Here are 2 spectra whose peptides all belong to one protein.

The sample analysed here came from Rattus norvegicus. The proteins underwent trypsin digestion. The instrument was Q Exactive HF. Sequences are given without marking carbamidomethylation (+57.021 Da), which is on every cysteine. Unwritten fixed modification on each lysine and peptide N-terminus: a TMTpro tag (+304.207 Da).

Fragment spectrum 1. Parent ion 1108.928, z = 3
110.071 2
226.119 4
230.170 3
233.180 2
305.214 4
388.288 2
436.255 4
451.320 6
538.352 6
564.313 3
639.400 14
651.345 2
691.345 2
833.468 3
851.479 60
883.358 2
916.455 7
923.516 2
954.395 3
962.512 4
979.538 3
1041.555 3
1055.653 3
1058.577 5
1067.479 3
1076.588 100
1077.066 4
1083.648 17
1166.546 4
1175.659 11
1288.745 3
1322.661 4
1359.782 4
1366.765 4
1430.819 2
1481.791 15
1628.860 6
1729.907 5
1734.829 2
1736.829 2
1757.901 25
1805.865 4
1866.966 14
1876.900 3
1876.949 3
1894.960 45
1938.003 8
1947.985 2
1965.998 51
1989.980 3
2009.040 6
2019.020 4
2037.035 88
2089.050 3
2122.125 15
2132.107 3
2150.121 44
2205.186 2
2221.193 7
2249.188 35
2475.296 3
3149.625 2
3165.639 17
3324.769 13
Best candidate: MQSKPGEDFEHAALVPQPDTSK, probability 99%
Identified fragments:
110.07  immonium H
226.12  internal-PQ
305.21  whole tag
436.26  b1
451.32  y1
538.35  y2
564.31  b2
639.40  y3
651.35  b3
833.47  y5-H2O
851.48  y5
962.51  y6-NH3
979.54  y6
1055.65  a4
1058.58  y7-H2O
1076.59  y7
1083.65  b4
1175.66  y8
1288.75  y9
1359.78  y10
1366.77  b7
1430.82  y11
1481.79  b8
1628.86  b9
1729.91  a10
1757.90  b10
1866.97  a11
1876.95  b11-H2O
1894.96  b11
1938.00  a12
1947.99  b12-H2O
1966.00  b12
2009.04  a13
2019.02  b13-H2O
2037.04  b13
2122.13  a14
2132.11  b14-H2O
2150.12  b14
2221.19  a15
2249.19  b15
3324.77  p

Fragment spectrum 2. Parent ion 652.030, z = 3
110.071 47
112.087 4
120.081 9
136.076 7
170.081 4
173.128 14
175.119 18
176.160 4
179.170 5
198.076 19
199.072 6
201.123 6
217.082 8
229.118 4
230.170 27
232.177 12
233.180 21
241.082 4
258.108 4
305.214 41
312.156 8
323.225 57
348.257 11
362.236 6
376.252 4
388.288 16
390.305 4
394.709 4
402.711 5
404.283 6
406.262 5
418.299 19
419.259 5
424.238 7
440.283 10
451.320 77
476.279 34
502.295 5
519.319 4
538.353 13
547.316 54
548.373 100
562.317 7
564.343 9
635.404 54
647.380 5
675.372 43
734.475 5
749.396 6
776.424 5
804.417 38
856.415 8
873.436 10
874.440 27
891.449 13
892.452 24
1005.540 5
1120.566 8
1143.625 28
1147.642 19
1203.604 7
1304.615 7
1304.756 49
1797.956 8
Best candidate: GNAQESLDTVSPK, probability 99%
Identified fragments:
173.13  internal-SL-CO
199.07  internal-ES-H2O
201.12  internal-SL
217.08  internal-ES
229.12  internal-LD
258.11  internal-QE
305.21  whole tag
362.24  b1
451.32  y1
476.28  b2
519.32  a3
547.32  b3
548.37  y2
635.40  y3
647.38  a4
675.37  b4
734.48  y4
776.42  a5
804.42  b5
873.44  b6-H2O
891.45  b6

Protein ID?
Microtubule-associated protein 2 (Map2, P15146).